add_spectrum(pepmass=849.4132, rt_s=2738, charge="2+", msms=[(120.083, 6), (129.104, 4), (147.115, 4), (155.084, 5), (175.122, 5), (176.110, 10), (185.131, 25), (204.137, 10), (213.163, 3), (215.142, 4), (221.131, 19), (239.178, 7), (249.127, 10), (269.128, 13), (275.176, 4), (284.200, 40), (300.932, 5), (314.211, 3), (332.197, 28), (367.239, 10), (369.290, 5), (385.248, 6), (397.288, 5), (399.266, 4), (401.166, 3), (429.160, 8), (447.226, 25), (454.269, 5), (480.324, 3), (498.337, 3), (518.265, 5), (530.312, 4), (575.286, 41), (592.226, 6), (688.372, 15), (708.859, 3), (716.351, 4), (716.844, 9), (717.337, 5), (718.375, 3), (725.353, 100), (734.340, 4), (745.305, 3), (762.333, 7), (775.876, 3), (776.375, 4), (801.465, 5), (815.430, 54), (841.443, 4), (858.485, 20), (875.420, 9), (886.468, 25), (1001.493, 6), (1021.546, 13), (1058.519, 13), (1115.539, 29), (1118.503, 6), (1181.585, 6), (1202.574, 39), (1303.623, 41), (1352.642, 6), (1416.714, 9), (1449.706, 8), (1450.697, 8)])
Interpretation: FTPGNC[Carbamidomethyl]YGLIGAN[Deamidated]GAGK (very strong)
Monoisotopic mass: 1696.7879 Da; Precursor error: +14.1 ppm; Backbone bonds with an ion: 15 of 16; Precursor neutral mass: 1696.812 Da
Assigned peaks: y1 (147.115), y2 (204.137), y3 (275.176), y4 (332.197), y5 (447.226), y6 (518.265), y7 (575.286), y8 (688.372), y9 (801.465), y10 (858.485), y11 (1021.546), y12 (1181.585), y14 (1352.642), y15 (1449.706), y15^2 (725.353), y16^2 (775.876), b2 (249.127), y1-H2O (129.104), y15-NH3^2 (716.844), a2 (221.131), internal PG (155.084), internal PGN (269.128), internal GLI (284.200), internal PGNC[Carbamidomethyl] (429.160), internal PGNC[Carbamidomethyl]Y (592.226), F immonium (120.083), y16^2 M+1 (776.375), y15 M+1 (1450.697)

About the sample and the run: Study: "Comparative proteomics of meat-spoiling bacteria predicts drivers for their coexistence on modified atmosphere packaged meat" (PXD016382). Sample conditions: material: bacterial cells; medium: meat simulation medium; time: exponential growth phase. The digestion used trypsin. The peptide ions were fragmented by HCD; the mass spectrometer was Q Exactive HF-X.